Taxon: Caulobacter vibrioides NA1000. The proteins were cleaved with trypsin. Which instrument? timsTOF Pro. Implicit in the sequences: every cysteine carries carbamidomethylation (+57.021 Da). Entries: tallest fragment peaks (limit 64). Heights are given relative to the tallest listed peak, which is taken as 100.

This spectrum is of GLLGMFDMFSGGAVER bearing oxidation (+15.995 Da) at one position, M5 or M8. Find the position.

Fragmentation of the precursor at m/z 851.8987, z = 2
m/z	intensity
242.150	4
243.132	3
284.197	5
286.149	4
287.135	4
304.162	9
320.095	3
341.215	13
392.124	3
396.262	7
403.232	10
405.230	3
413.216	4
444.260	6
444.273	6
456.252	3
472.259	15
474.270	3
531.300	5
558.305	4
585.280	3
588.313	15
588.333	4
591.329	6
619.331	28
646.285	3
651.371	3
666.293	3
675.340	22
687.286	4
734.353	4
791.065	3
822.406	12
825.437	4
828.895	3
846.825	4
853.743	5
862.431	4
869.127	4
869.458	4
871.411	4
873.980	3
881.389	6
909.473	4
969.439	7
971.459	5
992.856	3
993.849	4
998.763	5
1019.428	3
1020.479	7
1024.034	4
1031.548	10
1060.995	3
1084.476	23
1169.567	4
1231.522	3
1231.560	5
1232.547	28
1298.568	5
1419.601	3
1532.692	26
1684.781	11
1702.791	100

The modification is assigned to M8: GLLGMFDM(ox)FSGGAVER. Evidence: b5 at 472.259, b6 at 619.331 and y10 at 1084.476. Fits M8. Does not fit M5.

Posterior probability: 99%
Matched peaks: 284.197 -> b3; 286.149 -> y2-H2O; 287.135 -> y2-NH3; 304.162 -> y2; 341.215 -> b4; 403.232 -> y3; 456.252 -> y4-H2O; 472.259 -> b5; 474.270 -> y4; 588.313 -> y6; 591.329 -> a6; 619.331 -> b6; 675.340 -> y7; 734.353 -> b7; 822.406 -> y8; 881.389 -> b8; 969.439 -> y9; 1020.479 -> y10-CH4SO; 1084.476 -> y10; 1231.560 -> y11; 1419.601 -> y13; 1532.692 -> y14; 1702.791 -> precursor